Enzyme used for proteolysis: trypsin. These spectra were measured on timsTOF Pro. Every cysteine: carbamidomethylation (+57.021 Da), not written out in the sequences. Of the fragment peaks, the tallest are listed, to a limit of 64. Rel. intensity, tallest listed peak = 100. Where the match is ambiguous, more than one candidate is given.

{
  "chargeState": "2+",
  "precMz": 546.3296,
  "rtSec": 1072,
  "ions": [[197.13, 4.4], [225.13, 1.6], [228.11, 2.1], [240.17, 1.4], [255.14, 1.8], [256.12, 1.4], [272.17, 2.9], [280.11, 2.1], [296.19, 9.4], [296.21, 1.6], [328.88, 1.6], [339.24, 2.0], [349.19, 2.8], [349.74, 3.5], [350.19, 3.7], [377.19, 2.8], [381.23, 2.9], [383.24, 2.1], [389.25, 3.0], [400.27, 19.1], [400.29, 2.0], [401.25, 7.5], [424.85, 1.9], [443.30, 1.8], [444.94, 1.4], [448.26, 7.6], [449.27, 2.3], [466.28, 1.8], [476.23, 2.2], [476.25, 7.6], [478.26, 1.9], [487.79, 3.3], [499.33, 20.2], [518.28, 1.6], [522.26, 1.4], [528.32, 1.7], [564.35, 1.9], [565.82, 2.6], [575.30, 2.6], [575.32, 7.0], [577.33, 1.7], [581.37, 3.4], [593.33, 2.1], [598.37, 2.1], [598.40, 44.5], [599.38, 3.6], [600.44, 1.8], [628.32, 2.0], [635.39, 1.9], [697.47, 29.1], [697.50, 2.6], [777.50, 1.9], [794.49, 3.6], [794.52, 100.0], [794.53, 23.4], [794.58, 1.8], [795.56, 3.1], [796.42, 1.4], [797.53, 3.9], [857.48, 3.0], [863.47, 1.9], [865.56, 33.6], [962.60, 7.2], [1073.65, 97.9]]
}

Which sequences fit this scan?
EPAPVVVKPR [0.99]

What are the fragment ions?
m/z 272.17: y2
m/z 400.27: y3
m/z 499.33: y4
m/z 598.40: y5
m/z 697.47: y6
m/z 794.52: y7
m/z 865.56: y8
m/z 962.60: y9
m/z 593.33: b6
m/z 255.14: y2-NH3
m/z 383.24: y3-NH3
m/z 581.37: y5-NH3
m/z 777.50: y7-NH3
m/z 389.25: y7-NH3^2
m/z 377.19: b4-H2O
m/z 476.25: b5-H2O
m/z 575.32: b6-H2O
m/z 197.13: internal PV
m/z 296.19: internal PVV

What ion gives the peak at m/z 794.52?
Ion y7 is the peak at m/z 794.52: the last 7 residues (PVVVKPR), charge 1+.